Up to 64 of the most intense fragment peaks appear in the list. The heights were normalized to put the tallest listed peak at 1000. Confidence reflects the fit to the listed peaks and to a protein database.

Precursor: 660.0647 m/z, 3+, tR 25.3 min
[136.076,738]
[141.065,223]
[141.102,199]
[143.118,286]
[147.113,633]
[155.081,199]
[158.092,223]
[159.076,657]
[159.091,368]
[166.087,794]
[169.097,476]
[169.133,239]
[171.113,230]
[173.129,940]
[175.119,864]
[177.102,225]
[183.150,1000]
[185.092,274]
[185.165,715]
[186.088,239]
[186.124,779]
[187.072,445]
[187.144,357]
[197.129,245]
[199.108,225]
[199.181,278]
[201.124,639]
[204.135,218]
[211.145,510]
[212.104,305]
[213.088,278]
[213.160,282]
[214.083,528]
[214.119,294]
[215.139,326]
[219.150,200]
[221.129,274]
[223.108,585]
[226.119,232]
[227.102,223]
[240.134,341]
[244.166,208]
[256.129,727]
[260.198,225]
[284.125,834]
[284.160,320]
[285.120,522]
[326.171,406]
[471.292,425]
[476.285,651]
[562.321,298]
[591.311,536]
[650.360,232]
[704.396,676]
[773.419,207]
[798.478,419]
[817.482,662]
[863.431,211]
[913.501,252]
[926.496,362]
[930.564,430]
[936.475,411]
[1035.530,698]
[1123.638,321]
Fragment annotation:
  175.12 y1
  476.29 y4
  591.31 y5
  704.40 y6
  817.48 y7
  930.56 y8
  213.16 b2
  240.13 b4^2
  158.09 y1-17
  186.12 y3-18^2
  185.17 a2
  471.29 internal KKDV
Ranked matches: {"LVEHKKDVVILLDSITR": "99%"}
Molecular formula: C89H156N24O26
Monoisotopic mass: 1977.1623 Da
Precursor mass error: +5.1 ppm
Explained intensity: 24%
Source protein: Transcription termination factor Rho (rho, A0A0K2G8R5)
Location: 258-274
Taxon: Nitrospira moscoviensis
Neutral mass: 1977.172 Da
Order taken from the database: L1-V2, E3-H4, K5-V9, S14-T16

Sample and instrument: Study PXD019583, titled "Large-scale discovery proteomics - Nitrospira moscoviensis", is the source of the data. Sampled organism(s): Nitrospira moscoviensis. Proteins were cut into peptides with trypsin. The experiment used Q Exactive as its mass spectrometer.